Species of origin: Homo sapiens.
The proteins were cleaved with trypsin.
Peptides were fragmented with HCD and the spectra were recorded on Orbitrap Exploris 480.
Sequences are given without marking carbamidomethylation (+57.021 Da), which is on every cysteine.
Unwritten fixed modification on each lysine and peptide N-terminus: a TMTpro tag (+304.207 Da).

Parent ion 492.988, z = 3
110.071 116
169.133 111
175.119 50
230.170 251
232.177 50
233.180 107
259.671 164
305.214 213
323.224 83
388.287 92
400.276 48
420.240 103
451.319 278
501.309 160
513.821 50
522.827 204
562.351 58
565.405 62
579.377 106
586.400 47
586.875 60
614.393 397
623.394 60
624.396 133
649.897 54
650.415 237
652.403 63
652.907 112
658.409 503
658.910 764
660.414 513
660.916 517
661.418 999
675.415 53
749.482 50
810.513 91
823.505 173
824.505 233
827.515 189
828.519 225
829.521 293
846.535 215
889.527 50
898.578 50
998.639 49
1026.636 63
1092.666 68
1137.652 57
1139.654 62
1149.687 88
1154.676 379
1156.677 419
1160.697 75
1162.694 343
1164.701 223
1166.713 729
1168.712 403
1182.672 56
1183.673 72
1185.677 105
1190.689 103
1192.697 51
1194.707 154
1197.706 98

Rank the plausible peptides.
GRIPVAQK
P(correct): 0.99
Competing matches: nothing close

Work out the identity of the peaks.
- b2^2+, 259.671
- cleaved tag, 305.214
- y1, 451.319
- b2-NH3, 501.309
- b7^2+, 513.821
- y2-NH3, 562.351
- y2, 579.377
- b3-NH3, 614.393
- y3, 650.415
- y4, 749.482
- b5-NH3, 810.513
- y5, 846.535
- b6, 898.578
- a7, 998.639
- b7, 1026.636

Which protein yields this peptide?
Myeloid cell nuclear differentiation antigen (MNDA, P41218), residues 128 to 135.